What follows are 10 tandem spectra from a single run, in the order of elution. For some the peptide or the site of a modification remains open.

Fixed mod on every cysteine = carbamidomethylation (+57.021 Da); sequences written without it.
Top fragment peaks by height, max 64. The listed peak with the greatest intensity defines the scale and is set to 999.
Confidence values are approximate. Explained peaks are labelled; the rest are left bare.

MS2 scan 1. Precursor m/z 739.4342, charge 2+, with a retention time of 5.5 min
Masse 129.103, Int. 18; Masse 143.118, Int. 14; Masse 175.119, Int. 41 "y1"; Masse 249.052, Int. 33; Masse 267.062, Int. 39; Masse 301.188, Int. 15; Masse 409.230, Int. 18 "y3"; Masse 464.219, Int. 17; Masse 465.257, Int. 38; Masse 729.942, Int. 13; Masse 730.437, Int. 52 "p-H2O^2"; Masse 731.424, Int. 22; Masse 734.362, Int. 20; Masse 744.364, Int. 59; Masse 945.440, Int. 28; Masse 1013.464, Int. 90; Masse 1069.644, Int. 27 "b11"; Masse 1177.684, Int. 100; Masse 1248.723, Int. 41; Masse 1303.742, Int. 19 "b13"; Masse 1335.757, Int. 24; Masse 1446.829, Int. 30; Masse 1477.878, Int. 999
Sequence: KSAPSTGGVK(me2)KPHR
Probability correct: 15%
Also possible: KSAPSTGGVKK(me2)PHR, probability 15%; something else, probability 70%

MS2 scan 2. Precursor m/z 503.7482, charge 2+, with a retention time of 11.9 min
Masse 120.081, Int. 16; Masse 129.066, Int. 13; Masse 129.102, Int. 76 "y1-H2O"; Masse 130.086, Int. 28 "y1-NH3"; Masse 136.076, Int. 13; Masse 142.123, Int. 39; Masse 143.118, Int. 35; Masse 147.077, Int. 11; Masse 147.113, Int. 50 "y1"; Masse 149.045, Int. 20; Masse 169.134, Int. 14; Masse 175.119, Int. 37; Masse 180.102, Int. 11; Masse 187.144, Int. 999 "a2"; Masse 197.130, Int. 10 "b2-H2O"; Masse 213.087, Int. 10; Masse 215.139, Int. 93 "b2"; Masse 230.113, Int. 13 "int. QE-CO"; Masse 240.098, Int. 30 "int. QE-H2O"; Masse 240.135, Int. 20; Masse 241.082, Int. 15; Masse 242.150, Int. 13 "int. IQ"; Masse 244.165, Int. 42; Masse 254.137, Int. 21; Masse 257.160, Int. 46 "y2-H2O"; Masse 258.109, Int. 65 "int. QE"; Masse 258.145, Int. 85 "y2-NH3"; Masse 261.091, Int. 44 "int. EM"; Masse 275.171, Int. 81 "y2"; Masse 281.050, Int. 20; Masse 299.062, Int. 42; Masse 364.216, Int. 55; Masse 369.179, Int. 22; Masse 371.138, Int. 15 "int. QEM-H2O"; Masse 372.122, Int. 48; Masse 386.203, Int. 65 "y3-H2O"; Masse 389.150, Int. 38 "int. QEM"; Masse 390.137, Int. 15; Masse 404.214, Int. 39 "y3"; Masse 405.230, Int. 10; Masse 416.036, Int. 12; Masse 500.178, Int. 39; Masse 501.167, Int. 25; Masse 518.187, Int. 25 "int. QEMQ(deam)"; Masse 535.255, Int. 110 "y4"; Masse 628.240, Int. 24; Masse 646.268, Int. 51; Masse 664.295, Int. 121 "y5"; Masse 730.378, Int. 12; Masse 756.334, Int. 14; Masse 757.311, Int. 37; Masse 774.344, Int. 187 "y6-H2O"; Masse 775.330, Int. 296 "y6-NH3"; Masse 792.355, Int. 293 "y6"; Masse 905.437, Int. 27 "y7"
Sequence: TIQEMQ(deam)QK
Probability correct: 99%
Also possible: none found

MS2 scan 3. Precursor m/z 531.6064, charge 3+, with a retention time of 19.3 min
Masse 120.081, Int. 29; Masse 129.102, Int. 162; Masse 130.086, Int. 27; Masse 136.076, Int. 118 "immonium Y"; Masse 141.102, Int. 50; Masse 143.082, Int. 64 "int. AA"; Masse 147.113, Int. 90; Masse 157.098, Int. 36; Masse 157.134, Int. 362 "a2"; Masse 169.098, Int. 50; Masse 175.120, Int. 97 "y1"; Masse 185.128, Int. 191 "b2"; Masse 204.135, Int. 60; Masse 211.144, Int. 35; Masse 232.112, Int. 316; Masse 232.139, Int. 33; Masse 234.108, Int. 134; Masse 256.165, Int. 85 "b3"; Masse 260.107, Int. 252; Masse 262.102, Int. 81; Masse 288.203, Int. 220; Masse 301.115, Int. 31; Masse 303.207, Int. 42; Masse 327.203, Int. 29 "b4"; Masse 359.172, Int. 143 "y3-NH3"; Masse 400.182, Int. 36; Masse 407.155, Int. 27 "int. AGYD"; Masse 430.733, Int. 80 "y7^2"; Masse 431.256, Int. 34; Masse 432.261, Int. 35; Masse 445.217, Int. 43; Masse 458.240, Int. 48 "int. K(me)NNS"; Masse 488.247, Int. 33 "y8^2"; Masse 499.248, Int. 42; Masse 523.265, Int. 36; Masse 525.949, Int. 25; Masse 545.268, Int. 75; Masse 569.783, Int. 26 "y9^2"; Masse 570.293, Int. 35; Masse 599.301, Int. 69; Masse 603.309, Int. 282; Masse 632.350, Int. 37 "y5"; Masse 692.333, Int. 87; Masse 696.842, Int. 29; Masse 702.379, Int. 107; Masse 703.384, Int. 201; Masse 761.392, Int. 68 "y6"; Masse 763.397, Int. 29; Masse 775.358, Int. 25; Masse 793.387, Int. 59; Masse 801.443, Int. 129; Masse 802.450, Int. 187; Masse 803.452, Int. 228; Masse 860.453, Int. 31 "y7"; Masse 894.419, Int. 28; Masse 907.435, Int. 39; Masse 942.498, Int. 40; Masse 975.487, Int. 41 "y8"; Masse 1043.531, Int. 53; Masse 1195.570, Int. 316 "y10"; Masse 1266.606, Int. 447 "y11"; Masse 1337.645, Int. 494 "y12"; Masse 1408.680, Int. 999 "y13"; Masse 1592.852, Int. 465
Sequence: ALAAAGYDVEK(me)NNSR
Probability correct: 85%
Also possible: something else, probability 15%

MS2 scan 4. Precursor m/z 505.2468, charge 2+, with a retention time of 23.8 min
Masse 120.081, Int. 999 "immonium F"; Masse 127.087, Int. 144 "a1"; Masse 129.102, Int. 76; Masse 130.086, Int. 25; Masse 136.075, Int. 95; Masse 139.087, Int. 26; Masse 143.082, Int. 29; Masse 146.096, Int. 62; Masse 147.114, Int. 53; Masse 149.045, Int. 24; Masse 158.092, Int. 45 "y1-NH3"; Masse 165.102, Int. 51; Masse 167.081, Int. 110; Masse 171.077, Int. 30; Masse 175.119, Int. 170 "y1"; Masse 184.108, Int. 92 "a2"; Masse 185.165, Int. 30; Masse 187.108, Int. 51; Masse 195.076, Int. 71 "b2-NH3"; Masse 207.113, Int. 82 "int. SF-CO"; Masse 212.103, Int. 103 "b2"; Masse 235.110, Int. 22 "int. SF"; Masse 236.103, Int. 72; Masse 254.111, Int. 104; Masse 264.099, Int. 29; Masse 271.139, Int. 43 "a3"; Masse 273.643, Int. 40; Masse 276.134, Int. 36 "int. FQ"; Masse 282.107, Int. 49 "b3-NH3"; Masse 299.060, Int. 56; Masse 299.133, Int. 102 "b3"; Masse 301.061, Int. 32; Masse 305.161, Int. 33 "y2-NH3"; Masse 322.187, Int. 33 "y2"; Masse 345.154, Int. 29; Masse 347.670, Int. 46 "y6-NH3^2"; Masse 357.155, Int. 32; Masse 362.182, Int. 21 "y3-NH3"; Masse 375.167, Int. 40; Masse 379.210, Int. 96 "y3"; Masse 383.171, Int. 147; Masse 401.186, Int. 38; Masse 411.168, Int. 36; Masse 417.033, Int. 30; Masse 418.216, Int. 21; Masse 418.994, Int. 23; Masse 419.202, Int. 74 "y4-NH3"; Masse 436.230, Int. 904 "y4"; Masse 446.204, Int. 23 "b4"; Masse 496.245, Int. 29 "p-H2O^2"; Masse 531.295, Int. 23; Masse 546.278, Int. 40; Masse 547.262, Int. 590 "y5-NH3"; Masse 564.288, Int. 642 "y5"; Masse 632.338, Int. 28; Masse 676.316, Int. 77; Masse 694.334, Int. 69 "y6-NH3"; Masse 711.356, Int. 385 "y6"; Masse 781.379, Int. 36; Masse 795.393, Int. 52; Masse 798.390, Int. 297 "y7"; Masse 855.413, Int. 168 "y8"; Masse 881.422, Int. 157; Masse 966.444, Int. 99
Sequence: (+26)-QGSFQGGFR
Probability correct: 90%
Also possible: none found

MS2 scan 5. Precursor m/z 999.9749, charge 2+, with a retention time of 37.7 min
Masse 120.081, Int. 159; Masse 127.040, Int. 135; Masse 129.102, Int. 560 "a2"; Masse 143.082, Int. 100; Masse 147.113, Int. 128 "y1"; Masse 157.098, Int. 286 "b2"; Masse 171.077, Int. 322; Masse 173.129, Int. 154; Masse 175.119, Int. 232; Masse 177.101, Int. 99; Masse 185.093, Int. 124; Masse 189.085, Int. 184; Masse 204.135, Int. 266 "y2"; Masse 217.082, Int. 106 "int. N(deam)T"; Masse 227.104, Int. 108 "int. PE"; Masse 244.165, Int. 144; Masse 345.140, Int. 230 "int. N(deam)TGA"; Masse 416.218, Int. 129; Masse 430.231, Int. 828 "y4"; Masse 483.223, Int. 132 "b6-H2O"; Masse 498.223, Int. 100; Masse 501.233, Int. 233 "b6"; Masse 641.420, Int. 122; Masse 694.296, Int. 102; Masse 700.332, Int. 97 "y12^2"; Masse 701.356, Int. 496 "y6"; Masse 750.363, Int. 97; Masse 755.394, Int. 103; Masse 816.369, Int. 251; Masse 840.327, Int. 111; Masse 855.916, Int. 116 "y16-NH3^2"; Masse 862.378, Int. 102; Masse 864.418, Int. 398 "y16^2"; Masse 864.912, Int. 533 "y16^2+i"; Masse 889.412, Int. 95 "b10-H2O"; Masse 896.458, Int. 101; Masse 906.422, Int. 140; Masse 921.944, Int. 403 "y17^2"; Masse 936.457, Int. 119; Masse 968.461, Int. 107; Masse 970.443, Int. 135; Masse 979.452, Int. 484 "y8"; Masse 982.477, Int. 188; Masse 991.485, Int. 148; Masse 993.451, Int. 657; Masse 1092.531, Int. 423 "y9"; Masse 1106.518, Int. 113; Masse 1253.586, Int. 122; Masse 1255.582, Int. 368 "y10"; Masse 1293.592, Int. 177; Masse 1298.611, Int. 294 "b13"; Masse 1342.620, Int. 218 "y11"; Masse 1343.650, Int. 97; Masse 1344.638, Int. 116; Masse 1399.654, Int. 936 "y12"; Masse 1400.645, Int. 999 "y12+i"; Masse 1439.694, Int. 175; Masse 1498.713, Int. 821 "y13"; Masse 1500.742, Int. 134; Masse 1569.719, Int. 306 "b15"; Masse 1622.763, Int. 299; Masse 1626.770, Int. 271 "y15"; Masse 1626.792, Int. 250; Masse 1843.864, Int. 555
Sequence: GVN(deam)TGAVGSYIYDRDPEGK
Probability correct: 98%
Also possible: none found

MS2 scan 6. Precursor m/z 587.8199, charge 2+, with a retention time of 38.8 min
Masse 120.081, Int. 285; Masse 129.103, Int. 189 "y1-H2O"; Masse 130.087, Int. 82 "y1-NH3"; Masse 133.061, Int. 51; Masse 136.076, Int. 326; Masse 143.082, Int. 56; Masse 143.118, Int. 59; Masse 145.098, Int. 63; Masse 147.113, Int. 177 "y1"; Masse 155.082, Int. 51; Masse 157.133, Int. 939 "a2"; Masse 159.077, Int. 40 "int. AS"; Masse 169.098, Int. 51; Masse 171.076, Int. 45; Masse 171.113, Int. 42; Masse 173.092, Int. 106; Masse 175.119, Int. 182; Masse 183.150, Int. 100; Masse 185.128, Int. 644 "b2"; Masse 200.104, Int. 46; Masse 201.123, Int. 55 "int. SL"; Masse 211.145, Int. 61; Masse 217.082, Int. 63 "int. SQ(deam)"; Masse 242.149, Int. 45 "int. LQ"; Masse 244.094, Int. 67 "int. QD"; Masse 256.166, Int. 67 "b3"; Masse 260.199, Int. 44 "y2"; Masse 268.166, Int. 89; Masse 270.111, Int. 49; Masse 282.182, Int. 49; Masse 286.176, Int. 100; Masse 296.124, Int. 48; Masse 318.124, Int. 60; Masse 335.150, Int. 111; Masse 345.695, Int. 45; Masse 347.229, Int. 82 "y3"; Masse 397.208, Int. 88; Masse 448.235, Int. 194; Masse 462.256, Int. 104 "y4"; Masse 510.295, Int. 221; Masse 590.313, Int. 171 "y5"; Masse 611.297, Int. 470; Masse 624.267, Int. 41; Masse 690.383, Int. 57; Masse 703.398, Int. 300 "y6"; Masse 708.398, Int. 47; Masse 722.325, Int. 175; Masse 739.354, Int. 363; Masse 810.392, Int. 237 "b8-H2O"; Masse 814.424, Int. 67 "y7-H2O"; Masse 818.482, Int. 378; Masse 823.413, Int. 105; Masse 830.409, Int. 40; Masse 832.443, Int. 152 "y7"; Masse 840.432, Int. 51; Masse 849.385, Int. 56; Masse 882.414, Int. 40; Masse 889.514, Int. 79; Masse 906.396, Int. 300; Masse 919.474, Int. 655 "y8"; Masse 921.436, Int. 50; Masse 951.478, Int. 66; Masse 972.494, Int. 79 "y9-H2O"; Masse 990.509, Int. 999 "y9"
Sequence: ALASQ(deam)LQDSLK
Probability correct: 99%
Also possible: none found

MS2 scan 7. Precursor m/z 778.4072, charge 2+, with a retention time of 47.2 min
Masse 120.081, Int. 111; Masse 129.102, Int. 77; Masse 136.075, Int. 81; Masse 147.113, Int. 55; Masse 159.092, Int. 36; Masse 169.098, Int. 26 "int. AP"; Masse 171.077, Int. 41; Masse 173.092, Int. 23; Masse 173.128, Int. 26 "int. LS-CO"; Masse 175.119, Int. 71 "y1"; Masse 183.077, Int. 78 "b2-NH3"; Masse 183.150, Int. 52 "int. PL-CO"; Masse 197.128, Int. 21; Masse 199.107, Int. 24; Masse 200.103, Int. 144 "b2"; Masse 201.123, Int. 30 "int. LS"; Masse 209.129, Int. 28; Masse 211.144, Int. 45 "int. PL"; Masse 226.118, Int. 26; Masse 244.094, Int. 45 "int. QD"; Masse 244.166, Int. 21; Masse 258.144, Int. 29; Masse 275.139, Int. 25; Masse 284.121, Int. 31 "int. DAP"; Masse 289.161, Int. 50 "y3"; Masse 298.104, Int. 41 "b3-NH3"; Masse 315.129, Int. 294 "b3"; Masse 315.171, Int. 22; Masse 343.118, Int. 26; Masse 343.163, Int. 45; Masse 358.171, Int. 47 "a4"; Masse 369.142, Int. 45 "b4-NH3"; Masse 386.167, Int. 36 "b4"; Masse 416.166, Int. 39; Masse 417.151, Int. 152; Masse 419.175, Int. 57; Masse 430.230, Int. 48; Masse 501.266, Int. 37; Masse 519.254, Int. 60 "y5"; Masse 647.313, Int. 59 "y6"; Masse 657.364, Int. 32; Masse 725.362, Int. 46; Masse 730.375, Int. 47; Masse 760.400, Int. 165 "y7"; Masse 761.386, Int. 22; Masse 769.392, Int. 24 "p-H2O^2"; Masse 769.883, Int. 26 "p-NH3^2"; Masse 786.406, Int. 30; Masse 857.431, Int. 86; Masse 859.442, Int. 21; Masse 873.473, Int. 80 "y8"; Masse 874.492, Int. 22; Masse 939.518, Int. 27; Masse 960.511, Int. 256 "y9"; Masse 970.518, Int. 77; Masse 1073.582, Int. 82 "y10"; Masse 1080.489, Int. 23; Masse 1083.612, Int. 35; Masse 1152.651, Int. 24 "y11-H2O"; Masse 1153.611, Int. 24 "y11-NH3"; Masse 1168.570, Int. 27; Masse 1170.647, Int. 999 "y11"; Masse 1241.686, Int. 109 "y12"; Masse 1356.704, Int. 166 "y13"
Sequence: AQDAPLSLLQTQ(deam)GGR
Probability correct: 95%
Also possible: none found

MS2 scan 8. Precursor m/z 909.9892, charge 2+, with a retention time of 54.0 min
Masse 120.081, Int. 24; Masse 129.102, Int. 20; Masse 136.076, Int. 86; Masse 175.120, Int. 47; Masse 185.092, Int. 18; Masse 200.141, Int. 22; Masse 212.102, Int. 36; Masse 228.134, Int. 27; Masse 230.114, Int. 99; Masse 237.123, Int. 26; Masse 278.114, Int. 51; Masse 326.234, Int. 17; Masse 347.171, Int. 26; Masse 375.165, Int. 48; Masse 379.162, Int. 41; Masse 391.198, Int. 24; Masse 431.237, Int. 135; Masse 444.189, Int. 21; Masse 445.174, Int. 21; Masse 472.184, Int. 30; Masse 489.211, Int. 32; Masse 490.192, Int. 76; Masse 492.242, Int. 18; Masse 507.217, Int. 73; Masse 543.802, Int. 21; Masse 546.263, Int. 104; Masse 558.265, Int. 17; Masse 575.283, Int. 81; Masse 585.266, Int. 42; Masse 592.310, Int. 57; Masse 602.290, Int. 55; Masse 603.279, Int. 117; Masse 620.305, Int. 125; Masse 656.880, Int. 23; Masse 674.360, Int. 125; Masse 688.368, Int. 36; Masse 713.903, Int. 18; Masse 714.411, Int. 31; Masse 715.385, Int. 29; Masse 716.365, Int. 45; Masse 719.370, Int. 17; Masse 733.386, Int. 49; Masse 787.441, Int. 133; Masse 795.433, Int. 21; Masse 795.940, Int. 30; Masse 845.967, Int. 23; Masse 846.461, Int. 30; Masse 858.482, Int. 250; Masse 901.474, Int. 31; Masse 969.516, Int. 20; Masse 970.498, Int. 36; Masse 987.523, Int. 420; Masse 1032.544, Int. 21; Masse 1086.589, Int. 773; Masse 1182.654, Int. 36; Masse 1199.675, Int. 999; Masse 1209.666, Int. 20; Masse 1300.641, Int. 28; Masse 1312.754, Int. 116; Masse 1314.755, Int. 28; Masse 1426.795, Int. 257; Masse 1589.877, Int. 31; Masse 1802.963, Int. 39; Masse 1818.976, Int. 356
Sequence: no reliable match

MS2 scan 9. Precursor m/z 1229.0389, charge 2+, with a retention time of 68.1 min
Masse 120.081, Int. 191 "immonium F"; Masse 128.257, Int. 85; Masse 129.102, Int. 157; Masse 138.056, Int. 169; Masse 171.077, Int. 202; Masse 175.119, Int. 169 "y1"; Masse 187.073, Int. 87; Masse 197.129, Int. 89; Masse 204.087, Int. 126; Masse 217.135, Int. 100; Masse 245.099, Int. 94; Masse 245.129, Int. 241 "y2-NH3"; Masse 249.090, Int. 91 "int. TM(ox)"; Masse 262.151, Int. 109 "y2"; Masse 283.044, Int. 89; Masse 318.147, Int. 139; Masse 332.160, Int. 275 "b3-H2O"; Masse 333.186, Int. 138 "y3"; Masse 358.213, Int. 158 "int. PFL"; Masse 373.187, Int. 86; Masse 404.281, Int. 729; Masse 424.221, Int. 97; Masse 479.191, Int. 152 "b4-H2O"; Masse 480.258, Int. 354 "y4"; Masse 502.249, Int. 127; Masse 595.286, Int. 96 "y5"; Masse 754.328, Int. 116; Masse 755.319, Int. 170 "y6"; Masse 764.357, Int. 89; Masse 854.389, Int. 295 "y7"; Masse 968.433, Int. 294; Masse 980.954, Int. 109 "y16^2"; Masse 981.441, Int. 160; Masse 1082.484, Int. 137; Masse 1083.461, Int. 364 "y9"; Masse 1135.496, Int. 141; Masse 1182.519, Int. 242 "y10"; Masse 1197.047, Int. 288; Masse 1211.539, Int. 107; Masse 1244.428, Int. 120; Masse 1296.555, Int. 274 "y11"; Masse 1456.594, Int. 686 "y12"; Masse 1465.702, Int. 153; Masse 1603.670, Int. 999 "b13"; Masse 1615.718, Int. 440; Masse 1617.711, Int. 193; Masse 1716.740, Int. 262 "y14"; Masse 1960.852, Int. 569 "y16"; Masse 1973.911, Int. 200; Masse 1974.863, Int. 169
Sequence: FTTM(ox)PFLFCNVNDVCN(deam)FASR
Probability correct: 98%
Also possible: none found

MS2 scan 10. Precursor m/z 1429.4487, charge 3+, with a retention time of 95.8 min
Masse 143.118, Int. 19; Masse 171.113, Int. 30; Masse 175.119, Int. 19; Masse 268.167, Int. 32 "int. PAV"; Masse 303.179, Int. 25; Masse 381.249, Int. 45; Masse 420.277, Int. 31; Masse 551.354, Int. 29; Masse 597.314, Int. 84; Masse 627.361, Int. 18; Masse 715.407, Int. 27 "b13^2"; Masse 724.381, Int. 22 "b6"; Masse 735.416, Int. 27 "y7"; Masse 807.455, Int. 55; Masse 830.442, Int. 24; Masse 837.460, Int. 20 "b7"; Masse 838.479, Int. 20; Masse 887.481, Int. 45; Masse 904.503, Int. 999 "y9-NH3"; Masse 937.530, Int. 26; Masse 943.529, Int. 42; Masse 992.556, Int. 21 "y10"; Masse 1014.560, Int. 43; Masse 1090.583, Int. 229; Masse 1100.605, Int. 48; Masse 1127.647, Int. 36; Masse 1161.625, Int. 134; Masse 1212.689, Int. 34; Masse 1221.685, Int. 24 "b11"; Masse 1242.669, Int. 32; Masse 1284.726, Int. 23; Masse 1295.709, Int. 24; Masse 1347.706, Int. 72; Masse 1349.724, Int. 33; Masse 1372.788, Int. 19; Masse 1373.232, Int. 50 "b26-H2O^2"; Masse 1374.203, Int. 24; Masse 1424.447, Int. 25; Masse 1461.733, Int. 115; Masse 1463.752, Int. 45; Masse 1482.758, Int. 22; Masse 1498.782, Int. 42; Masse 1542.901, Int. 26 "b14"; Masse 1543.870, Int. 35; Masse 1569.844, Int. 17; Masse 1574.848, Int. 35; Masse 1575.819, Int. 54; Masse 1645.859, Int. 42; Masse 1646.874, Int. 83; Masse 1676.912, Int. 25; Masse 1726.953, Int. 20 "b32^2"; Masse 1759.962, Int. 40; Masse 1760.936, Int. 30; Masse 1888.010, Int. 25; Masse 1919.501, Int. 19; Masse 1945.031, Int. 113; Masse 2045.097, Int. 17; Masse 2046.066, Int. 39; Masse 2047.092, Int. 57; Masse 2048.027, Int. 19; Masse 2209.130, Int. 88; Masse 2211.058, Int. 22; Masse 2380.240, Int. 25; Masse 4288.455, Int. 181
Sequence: LLSHCLLVTLAAHLPAEFTPAVHASLDK(fo)FLASVSTVLTSK
Probability correct: 25%
Also possible: something else, probability 75%

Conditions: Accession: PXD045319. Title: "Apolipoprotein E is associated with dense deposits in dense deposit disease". Taxon: Homo sapiens. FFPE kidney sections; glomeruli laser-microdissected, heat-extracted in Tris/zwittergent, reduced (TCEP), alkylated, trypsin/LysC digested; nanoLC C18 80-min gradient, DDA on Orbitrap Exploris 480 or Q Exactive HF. The sample: material: laser-microdissected glomeruli (FFPE kidney biopsy). The sample was digested using trypsin.